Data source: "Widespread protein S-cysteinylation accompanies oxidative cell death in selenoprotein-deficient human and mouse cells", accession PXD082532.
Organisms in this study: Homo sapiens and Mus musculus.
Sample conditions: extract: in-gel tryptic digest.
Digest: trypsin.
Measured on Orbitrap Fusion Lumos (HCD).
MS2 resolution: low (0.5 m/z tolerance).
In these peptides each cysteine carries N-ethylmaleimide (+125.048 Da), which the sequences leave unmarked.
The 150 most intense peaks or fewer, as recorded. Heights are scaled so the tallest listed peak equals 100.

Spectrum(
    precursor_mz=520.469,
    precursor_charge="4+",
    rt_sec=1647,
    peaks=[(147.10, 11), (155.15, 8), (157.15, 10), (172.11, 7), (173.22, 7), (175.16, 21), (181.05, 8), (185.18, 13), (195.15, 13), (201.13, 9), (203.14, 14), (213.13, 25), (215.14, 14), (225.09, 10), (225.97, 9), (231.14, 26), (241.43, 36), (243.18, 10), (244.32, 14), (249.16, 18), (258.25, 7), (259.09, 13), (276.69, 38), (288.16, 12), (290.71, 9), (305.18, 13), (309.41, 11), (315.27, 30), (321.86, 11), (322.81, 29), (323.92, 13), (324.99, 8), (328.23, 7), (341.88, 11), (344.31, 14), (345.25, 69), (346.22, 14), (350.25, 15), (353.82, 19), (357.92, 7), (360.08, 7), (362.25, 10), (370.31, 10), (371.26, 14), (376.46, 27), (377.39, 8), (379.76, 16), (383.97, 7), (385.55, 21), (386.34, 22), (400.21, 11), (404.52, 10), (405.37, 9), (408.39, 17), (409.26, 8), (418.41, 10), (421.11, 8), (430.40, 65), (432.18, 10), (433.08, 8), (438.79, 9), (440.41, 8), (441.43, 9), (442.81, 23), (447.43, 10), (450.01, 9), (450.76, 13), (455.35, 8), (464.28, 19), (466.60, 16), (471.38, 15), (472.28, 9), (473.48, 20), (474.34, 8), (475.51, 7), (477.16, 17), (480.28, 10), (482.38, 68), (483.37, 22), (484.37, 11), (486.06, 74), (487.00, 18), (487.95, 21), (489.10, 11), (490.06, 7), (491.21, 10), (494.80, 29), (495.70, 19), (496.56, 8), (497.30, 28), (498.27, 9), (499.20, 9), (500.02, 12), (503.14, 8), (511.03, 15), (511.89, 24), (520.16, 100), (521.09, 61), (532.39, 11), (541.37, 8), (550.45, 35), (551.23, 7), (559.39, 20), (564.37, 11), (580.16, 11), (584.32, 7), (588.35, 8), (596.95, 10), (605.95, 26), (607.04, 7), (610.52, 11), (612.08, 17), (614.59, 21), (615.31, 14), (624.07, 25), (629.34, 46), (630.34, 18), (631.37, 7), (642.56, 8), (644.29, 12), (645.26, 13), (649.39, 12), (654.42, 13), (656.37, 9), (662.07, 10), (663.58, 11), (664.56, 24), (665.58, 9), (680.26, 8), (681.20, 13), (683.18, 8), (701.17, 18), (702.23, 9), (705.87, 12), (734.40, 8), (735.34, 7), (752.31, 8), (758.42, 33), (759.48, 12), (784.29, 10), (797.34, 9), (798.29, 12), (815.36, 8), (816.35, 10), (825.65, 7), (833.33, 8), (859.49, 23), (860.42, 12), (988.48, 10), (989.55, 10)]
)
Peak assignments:
m/z 175.16: y1
m/z 288.16: y2
m/z 345.25: y3
m/z 482.38: y4
m/z 629.34: y5
m/z 315.27: y5^2
m/z 758.42: y6
m/z 859.49: y7
m/z 430.40: y7^2
m/z 988.48: y8
m/z 494.80: y8^2
m/z 559.39: y9^2
m/z 624.07: y10^2
m/z 231.14: b2
m/z 833.33: b7
m/z 157.15: y1-18
m/z 213.13: b2-18
m/z 644.29: b5-18
m/z 203.14: a2
m/z 483.37: y4 13C
m/z 630.34: y5 13C
m/z 759.48: y6 13C
m/z 860.42: y7 13C
Best match: ETHM(ox)M(ox)GNEEETEFHGLR (secure)
Mods: oxidation on M4 and oxidation on M5 | Molecular formula: C84H127N25O33S2 | Theoretical neutral mass: 2077.8470 Da | Explained intensity: 25% | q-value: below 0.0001 | Protein match: Ribosomal oxygenase 2 (RIOX2, Q8IUF8) | Position in protein: 402-418